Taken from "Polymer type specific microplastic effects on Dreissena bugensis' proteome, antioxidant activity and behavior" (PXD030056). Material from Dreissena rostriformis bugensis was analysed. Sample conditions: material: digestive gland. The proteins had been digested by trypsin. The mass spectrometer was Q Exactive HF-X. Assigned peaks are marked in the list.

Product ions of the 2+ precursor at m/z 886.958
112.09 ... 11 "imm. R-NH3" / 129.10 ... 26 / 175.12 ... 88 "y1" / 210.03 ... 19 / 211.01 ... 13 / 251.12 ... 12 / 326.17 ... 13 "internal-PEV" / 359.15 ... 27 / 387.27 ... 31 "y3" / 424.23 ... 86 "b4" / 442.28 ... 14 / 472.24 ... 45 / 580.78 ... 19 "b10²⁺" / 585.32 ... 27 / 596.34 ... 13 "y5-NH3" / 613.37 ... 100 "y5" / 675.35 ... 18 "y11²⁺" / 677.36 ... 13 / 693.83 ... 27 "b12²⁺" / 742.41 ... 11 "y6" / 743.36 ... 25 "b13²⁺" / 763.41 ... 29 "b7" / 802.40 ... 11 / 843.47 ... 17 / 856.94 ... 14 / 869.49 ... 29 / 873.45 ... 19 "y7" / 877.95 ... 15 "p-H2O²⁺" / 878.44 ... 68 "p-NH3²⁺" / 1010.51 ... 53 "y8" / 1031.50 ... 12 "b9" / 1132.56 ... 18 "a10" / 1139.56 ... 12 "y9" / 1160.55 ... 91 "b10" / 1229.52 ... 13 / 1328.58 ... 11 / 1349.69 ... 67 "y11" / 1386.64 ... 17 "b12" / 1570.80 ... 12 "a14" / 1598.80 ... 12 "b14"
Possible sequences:
1. IN[-17.0265]GRPIEHMEPEVLR [0.70]
Neutral mass: 1771.901 Da